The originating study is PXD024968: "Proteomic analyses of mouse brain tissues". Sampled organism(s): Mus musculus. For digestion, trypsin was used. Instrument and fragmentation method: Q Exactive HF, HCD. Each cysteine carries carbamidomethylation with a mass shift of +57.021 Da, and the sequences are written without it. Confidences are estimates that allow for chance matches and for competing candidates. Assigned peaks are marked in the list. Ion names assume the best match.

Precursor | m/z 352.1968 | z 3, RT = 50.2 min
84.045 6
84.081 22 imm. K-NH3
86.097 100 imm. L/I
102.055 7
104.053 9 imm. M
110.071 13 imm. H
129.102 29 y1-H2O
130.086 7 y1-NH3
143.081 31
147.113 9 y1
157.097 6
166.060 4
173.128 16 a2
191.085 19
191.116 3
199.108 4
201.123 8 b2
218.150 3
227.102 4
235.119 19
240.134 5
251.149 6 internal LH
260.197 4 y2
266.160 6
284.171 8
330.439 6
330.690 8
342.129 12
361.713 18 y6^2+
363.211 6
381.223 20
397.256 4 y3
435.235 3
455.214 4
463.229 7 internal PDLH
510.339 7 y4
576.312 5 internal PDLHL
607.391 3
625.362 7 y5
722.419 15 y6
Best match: ISMPDLHLK selected as M+1 (confidence 0.90) or TVRGM[+15.9949]LPHK (confidence 0.05)
Chemical formula: C47H80N12O13S | Monoisotopic mass: 1052.5689 Da | Share of listed intensity explained: 60% | Cleavages seen: 7 of 8